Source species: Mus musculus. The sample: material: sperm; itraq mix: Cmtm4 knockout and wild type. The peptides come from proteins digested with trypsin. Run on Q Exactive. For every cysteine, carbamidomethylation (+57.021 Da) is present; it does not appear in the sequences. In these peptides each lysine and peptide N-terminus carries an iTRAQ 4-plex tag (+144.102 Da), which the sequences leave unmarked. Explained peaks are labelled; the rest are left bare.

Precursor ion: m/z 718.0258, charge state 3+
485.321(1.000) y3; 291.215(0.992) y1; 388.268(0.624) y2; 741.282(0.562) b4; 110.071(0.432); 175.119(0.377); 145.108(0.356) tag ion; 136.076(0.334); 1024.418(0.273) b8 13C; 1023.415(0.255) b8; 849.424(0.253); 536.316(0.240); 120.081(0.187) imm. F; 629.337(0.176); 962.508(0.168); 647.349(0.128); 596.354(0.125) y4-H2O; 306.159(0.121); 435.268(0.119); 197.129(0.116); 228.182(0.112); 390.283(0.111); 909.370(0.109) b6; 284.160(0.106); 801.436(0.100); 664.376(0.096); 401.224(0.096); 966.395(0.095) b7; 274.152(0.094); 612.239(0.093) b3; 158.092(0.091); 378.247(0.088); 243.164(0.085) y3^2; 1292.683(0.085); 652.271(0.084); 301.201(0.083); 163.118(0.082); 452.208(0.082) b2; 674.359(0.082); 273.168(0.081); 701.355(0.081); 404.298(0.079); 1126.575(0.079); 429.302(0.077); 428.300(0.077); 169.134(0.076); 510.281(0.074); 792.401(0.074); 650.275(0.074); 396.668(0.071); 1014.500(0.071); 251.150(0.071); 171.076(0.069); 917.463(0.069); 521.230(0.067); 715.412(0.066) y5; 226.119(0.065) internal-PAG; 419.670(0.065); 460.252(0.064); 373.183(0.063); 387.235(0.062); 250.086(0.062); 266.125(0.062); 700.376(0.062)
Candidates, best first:
1. FCCEPAGGLTSLTEPPK [high, 99%]
Mods: only the fixed ones | Chemical formula: C88[13C]6H150N22[15N]2O29S2 | Monoisotopic mass: 2151.0584 Da | Precursor error: -1.3 ppm | Matched intensity: 48% | Cleavages seen: 10 of 16 | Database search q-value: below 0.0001 | Source protein: NADH dehydrogenase [ubiquinone] flavoprotein 2, mitochondrial (Ndufv2, Q9D6J6) | Residues: 222-238 | Species: Mus musculus | Neutral mass: 2151.056 Da | Residues the ladder does not order: F1-C2, P5-A6, L9-L12, T13-E14